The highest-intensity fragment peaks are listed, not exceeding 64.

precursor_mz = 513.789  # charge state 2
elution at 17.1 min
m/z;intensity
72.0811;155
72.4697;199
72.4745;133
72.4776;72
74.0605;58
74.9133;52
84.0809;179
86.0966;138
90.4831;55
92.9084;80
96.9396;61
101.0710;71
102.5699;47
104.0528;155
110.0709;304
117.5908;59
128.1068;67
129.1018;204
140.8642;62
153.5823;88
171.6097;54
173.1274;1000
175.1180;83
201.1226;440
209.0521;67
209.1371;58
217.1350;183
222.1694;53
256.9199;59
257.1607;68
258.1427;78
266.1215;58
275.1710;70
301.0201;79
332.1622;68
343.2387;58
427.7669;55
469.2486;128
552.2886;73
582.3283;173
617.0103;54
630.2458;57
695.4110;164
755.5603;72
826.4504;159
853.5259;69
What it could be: {"TVMIIGHQK": "99%"}
Mods: none | Elemental formula: C45H79N13O12S | Calculated monoisotopic mass: 1025.5692 Da | Bonds covered: 5 of 8 | Protein match: Acetyl-coenzyme A carboxylase carboxyl transferase subunit alpha (accA, A0A0K2GBY5) | Residues: 107-115
Annotation:
V immonium 72.0811
a1 74.0605
K-NH3 immonium 84.0809
L/I immonium 86.0966
Q immonium 101.0710
M immonium 104.0528
H immonium 110.0709
y1-H2O 129.1018
a2 173.1274
b2 201.1226
y2-H2O 257.1607
y2-NH3 258.1427
int HQ 266.1215
y2 275.1710
b3 332.1622
y4 469.2486
y5 582.3283
y6 695.4110
y7 826.4504

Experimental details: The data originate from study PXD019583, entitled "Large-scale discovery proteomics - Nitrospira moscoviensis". Sampled organism(s): Nitrospira moscoviensis. Conditions of this sample: run type: fraction series; strain: M-1; genome: NZ_CP011801.1; material: cells; medium: NOB mineral salts medium with nitrite; setting: membrane bioreactor, steady state; extract: soluble protein fraction, high pH reversed-phase fractionated; fraction: high pH fraction 4. The digestion used trypsin. MS used: Q Exactive.